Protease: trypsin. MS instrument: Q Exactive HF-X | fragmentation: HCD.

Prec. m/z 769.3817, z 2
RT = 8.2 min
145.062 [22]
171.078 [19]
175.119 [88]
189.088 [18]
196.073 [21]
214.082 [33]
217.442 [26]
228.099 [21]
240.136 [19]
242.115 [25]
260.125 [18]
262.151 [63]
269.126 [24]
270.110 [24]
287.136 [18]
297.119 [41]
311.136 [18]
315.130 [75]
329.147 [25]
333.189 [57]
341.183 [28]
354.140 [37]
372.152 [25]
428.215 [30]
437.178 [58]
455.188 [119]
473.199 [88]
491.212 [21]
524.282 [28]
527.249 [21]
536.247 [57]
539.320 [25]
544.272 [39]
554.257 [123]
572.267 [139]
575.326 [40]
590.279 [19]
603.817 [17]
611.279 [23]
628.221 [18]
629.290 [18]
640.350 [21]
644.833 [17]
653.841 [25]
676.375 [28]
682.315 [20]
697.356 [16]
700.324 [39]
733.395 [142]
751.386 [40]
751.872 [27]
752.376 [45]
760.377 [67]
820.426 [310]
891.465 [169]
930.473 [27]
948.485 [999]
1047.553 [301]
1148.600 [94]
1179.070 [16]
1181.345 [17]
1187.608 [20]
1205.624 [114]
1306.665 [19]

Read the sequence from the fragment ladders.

Neutral mass 1536.749 Da (precursor m/z 769.3817, 2+).

y series | from C-terminus | start H2O + H+ (19.018):
y1 175.119: +156.101 = R
y2 262.151: +87.032 = S
y3 333.189: +71.038 = A
y ion 575.326: +242.137 = a mass that would fit E + L/I, or K + N
y ion 676.375: +101.049 = T
y ion 733.395: +57.020 = G
y ion 820.426: +87.031 = S
y ion 891.465: +71.039 = A
y ion 948.485: +57.020 = G
y ion 1047.553: +99.068 = V
y ion 1148.600: +101.047 = T
y ion 1205.624: +57.024 = G
y ion 1306.665: +101.041 = T
Between the last y ion and the whole peptide (MH+): 231.09 = an unread stretch

b series | from N-terminus | start H+ (1.007):
b2 145.062: +144.055 = a mass that would fit G + S
b ion 491.212: +346.150 = an unread stretch
b ion 590.279: +99.067 = V

Given the precursor mass, the b ion at 145.062 and the y ion at 1306.665 break bonds that are 87.04 apart: S

Combined: <gap 144.055>STGTVGASGT<gap 242.137>ASR. These steps give only the mass of each gap.

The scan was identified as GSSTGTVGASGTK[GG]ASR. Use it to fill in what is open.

144.055: GS, 144.053 by calculation
242.137: K[GG], 242.138 by calculation
Peptide mass: 1536.749 Da (calculated).

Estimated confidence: almost certain
Labelled peaks: 948.485 -> y9 | 820.426 -> y7 | 1047.553 -> y10 | 891.465 -> y8 | 733.395 -> y6 | 572.267 -> b7-H2O | 1205.624 -> y12 | 1148.600 -> y11 | 175.119 -> y1 | 473.199 -> b6-H2O | 315.130 -> b4-H2O | 760.377 -> precursor-H2O(2+) | 262.151 -> y2 | 333.189 -> y3 | 575.326 -> y4 | 700.324 -> b9-H2O | 214.082 -> b3-H2O | 676.375 -> y5 | 524.282 -> y10(2+) | 930.473 -> y9-H2O | 653.841 -> y13(2+) | 372.152 -> b5-H2O | 242.115 -> internal TGT-H2O | 145.062 -> b2 | 491.212 -> b6 | 1187.608 -> y12-H2O | 1306.665 -> y13 | 171.078 -> internal ST-H2O | 590.279 -> b7 | 189.088 -> internal ST | 629.290 -> b8-H2O | 260.125 -> internal TGT | 644.833 -> y13-H2O(2+) | 697.356 -> y14(2+)